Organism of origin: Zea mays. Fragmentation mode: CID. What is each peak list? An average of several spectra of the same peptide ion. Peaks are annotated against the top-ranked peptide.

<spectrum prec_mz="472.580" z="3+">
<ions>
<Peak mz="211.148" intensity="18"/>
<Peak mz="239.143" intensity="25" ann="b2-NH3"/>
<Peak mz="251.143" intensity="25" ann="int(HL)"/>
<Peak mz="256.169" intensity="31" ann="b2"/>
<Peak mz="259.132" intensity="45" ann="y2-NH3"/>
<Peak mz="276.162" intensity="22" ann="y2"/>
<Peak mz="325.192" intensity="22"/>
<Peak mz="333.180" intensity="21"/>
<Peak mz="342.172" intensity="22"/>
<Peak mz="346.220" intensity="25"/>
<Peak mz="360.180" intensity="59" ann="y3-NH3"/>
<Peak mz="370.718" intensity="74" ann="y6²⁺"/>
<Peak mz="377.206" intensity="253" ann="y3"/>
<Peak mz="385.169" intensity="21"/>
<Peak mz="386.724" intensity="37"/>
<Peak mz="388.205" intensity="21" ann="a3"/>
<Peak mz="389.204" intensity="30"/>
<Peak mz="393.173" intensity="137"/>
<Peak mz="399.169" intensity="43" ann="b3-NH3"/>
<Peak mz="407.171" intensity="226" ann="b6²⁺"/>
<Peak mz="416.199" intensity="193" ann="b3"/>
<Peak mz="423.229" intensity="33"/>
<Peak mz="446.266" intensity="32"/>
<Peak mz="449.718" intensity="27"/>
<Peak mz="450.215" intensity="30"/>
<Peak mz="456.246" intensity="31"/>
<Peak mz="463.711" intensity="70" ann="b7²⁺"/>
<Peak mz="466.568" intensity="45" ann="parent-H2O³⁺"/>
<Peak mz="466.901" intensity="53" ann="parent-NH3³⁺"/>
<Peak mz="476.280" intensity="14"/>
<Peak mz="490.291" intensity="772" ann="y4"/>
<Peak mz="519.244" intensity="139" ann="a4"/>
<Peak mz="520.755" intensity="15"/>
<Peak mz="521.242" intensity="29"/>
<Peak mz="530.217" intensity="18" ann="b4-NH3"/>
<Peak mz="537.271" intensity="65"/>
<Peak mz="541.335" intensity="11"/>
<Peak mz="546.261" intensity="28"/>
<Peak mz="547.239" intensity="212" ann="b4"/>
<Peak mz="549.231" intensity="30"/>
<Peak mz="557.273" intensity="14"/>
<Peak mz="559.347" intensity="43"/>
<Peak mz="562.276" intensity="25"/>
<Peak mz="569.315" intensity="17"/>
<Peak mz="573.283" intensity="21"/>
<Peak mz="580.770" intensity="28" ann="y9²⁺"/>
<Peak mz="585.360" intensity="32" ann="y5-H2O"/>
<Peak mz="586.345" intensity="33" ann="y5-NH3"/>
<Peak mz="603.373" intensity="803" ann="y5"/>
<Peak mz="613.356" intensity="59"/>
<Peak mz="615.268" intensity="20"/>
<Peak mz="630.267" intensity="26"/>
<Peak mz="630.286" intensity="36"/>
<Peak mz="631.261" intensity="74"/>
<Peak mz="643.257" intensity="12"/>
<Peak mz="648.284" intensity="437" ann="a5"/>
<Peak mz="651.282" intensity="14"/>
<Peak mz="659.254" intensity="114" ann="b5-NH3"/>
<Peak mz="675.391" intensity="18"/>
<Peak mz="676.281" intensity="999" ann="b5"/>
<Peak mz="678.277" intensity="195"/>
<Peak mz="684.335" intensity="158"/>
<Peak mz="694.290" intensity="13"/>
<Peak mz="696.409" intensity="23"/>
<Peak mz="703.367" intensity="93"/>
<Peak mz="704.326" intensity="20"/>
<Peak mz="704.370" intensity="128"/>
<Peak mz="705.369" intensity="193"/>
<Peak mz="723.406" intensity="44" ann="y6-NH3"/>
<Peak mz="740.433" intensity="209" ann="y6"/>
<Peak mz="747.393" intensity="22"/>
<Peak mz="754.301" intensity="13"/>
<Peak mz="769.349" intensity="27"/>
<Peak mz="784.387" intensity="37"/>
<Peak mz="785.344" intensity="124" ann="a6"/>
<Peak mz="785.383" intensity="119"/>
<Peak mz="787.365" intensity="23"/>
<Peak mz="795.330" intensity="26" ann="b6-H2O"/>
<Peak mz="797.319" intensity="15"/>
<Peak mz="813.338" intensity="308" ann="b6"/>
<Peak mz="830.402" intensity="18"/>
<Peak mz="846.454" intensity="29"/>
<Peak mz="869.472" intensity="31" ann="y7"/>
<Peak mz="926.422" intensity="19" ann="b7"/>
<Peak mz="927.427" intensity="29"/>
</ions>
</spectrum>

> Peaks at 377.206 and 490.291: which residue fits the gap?
The separation is 113.085, consistent with leucine or isoleucine (L/I) at residue mass 113.084.

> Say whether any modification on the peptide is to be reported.
Yes, this peptide has carbamidomethylation on C3.

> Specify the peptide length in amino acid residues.
Residue count: 11.

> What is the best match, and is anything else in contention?
RVC(cam)MEHLLTTR
Estimated probability: 0.99

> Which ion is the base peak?
The identity of the m/z 676.281 peak is b5: the first 5 residues (RVCME), charge 1+.

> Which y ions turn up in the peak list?
y2, y3, y4, y5, y6, y7 and y9.

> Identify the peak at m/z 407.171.
Peak m/z 407.171 -> b6²⁺: the first 6 residues (RVCMEH), charge 2+.

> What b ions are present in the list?
b2, b3, b4, b5, b6 and b7.